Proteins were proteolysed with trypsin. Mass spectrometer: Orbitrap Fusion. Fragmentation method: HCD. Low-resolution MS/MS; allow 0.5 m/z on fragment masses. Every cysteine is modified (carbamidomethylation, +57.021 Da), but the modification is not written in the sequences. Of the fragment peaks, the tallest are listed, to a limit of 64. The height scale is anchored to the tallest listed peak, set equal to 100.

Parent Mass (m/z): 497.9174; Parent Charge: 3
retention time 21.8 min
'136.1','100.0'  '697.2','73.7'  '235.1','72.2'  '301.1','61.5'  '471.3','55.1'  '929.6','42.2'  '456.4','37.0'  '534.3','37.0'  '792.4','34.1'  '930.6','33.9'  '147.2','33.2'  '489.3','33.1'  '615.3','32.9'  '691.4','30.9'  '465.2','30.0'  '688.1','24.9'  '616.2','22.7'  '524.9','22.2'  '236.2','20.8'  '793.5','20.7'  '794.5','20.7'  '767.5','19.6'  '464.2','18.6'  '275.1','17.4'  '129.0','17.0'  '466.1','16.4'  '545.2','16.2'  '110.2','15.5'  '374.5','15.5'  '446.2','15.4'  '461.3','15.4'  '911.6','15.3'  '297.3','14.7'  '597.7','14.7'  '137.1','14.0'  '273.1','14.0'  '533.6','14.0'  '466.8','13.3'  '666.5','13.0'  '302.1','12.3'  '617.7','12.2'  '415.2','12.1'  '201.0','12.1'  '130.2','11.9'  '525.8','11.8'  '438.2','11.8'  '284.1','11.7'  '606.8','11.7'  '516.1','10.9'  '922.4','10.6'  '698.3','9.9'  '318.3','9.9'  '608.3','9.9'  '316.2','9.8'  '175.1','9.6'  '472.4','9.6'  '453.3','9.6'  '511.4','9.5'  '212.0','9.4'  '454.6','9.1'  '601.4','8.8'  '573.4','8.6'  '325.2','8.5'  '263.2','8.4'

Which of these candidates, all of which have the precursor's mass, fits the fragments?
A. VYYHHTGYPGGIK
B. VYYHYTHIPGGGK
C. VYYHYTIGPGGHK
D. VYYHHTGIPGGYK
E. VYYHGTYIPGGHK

VYYHHTGYPGGIK, listed as A. Matching b and y ions: 14 for A, 10 for B, 8 for C, 10 for D and 9 for E.

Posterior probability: 99%
Fragment ions:
y1: 147.2
y5: 471.3
y7: 691.4
y8: 792.4
y9: 929.6
y11++: 615.3
y12++: 697.2
b2: 263.2
b8++: 511.4
y5-H2O: 453.3
b4-H2O: 545.2
a2: 235.1
y9++ or y12+++: 465.2
H immonium: 110.2
Y immonium: 136.1
y5 isotope: 472.4
y8 isotope: 793.5